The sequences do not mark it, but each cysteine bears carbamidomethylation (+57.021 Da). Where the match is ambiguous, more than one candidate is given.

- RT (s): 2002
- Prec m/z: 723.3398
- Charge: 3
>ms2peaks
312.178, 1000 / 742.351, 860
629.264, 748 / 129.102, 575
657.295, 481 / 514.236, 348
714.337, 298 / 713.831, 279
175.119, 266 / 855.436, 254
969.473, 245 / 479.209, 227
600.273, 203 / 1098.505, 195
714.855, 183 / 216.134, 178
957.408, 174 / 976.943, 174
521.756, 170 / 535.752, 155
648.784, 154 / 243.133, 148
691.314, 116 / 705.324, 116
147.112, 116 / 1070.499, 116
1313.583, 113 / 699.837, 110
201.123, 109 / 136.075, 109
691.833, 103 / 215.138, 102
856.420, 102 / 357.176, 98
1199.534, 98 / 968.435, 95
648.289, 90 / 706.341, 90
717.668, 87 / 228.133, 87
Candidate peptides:
1. SKSLCHDEIENLLDSDHR [99%]
Error: +0.5 ppm
Share of listed intensity explained: 82%
Backbone bonds with an ion: 11 of 17
Ions assigned: {"y1": 175.119, "int. SL": 201.123, "int. EI-CO": 215.138, "b2": 216.134, "int. NL": 228.133, "int. EI": 243.133, "y2": 312.178, "b6^2": 357.176, "b8^2": 479.209, "y4": 514.236, "b9^2": 535.752, "b10^2": 600.273, "y5": 629.264, "b11-H2O^2": 648.289, "b11-NH3^2": 648.784, "b11^2": 657.295, "b12-NH3^2": 705.324, "b12^2": 713.831, "b12^2 13C": 714.337, "prec-NH3^3": 717.668, "y6": 742.351, "y7": 855.436, "b8": 957.408, "y16-NH3^2": 968.435, "y8": 969.473, "y16^2": 976.943, "b9": 1070.499, "y9": 1098.505, "b10": 1199.534, "b11": 1313.583}

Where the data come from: The peptide ions were fragmented by HCD. These are synthetic peptides, not a digest.